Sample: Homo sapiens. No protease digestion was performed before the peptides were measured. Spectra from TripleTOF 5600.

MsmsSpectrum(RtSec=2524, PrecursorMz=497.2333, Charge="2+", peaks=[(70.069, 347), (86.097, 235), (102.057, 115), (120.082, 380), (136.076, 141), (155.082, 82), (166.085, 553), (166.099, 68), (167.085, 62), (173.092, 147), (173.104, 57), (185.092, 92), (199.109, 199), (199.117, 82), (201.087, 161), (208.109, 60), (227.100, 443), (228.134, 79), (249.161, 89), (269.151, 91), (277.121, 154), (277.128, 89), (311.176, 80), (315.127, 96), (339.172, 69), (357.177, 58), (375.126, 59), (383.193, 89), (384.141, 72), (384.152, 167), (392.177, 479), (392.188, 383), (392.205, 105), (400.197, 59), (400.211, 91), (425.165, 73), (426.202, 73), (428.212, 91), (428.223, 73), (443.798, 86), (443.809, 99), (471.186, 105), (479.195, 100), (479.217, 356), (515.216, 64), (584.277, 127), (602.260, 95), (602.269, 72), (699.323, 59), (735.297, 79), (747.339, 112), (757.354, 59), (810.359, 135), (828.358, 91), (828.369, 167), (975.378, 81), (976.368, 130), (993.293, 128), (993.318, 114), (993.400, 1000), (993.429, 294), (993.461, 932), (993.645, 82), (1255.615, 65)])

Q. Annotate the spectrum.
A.
86.097 imm. L/I
120.082 imm. F
166.085 y1
173.092 a2
201.087 b2
228.134 internal-GGL
277.121 y2-H2O
315.127 b4
357.177 internal-EGGL
392.177 y3
428.212 b5
479.217 y4
584.277 b7-H2O
602.269 b7
699.323 b8
810.359 b9-H2O
828.369 b9

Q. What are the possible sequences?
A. AEGGLSSPEF
Probability correct: 99%

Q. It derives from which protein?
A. Protein FAM98B (FAM98B, Q52LJ0), residues 39 to 48.

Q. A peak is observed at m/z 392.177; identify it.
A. m/z 392.177 is labelled y3, which refers to the last 3 residues (PEF), charge 1+.

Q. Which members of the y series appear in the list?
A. y1, y3 and y4.